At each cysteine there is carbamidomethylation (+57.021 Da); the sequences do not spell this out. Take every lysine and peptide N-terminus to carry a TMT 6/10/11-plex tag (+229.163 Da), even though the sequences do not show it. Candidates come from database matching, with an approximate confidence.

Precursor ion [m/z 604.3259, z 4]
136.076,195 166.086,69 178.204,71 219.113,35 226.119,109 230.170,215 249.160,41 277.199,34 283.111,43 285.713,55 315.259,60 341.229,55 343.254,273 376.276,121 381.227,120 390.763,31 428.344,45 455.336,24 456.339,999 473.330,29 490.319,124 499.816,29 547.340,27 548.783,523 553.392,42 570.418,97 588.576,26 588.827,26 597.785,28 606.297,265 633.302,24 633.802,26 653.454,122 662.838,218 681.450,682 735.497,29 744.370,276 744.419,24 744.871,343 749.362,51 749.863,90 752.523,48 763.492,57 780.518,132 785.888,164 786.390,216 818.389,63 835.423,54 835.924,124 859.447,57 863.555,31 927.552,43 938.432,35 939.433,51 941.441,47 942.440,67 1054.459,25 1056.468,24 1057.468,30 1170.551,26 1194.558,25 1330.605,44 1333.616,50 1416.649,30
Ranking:
* LLPQVM[Oxidation]YLDGYDRDNK (confidence 0.99)
Molecular formula: C102[13C]8H174N24[15N]2O32S | Theoretical neutral mass: 2413.2717 Da | Precursor mass error: +1.1 ppm | Share of listed intensity explained: 73% | Cleavages seen: 12 of 15 | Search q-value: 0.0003 | From protein: Acidic leucine-rich nuclear phosphoprotein 32 family member A (Anp32a, O35381) | Residues: 138-153 | Protein's organism: Mus musculus | Order not shown by the fragments: G10-D12, R13-D14
Peak labels: 376.276 [y1]; 490.319 [y2]; 381.227 [y4^2]; 548.783 [y7^2]; 606.297 [y8^2]; 662.838 [y9^2]; 744.370 [y10^2]; 343.254 [b1]; 456.339 [b2]; 553.392 [b3]; 681.450 [b4]; 780.518 [b5]; 927.552 [b6]; 744.419 [y4-NH3]; 859.447 [y5-NH3]; 1194.558 [y8-NH3]; 597.785 [y8-NH3^2]; 763.492 [b5-NH3]; 863.555 [b6-CH4SO]; 315.259 [a1]; 428.344 [a2]; 653.454 [a4]; 752.523 [a5]; 226.119 [internal PQ]; 136.076 [imm(Y)]; 230.170 [whole tag]; 744.871 [y10^2 M+1]

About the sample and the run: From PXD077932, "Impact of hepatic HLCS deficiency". Taxonomy: Mus musculus. Conditions of this sample: run type: fraction series; material: liver; genotype: Hlcs floxed; time: 24 h fasted; tmt mix: eGFP-injected control and iCre-injected Hlcs liver knockout; fraction: 9. Protein digestion was performed with trypsin. The spectra come from Orbitrap Fusion Lumos, and fragmentation was by HCD.